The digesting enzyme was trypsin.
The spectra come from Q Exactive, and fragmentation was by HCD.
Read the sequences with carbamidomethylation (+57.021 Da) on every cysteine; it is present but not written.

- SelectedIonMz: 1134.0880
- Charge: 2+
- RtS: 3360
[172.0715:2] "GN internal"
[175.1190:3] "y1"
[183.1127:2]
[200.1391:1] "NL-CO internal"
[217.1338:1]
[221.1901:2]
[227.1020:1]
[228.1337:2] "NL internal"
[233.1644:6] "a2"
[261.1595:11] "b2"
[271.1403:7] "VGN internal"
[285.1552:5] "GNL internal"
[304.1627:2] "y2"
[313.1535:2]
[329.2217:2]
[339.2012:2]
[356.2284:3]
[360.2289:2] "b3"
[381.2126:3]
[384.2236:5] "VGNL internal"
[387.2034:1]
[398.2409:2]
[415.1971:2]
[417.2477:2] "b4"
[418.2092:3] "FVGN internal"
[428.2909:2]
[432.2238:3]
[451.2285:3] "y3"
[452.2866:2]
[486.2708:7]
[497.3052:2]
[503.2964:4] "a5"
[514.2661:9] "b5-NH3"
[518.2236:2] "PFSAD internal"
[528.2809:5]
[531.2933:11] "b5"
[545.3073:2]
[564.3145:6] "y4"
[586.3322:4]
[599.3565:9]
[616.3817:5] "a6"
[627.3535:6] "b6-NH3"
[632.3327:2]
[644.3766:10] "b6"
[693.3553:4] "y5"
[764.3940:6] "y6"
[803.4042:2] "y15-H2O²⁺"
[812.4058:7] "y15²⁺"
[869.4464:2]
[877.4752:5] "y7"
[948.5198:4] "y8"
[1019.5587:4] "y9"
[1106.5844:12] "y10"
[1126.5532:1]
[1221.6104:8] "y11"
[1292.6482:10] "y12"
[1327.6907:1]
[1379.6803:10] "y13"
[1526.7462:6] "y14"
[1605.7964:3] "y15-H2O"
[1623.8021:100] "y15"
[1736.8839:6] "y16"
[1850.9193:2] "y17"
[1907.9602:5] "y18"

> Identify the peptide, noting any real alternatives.
IFVGNLPFSADSAALAELFER
Posterior probability: 99%